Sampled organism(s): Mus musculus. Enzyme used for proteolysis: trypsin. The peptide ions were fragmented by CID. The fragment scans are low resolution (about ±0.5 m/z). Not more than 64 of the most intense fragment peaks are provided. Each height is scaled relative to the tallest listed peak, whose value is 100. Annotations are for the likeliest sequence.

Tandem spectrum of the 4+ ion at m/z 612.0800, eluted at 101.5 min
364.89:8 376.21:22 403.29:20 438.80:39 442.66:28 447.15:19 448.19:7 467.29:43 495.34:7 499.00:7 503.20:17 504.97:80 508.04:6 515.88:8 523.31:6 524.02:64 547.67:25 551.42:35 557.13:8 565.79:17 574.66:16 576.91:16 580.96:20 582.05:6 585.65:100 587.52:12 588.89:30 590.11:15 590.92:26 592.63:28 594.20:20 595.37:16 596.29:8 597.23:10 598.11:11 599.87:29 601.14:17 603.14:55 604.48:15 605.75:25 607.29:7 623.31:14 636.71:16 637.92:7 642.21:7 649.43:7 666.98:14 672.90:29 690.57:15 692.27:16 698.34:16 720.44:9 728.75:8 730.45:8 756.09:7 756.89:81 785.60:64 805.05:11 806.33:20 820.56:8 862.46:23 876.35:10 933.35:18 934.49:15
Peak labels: 376.21 y1 | 447.15 y2 | 495.34 y6^2+ | 672.90 y9^2+ | 756.89 y11^2+ | 504.97 y11^3+ | 785.60 y12^2+ | 524.02 y12^3+ | 585.65 y14^3+ | 692.27 b4 | 876.35 b6 | 438.80 b6^2+ | 933.35 b7 | 551.42 b9^2+ | 728.75 b12^2+ | 603.14 b3-H2O or y15-H2O^3+ | 448.19 y2 iso1
Putative IDs: {"(tmt)-YEVALAGPALELHNC(cam)MAK(tmt)": "99%"}
Mods: a TMT 6/10/11-plex tag on the N-terminus, carbamidomethylation on C15 and a TMT 6/10/11-plex tag on K18
Molecular formula: C103[13C]8H179N25[15N]2O30S2
Monoisotopic mass: 2444.2962 Da
Error: -2.2 ppm
Explained intensity: 48%
Residues the ladder does not order: Y1-A4, L5-A6, P8-A9, L10-L12, H13-M16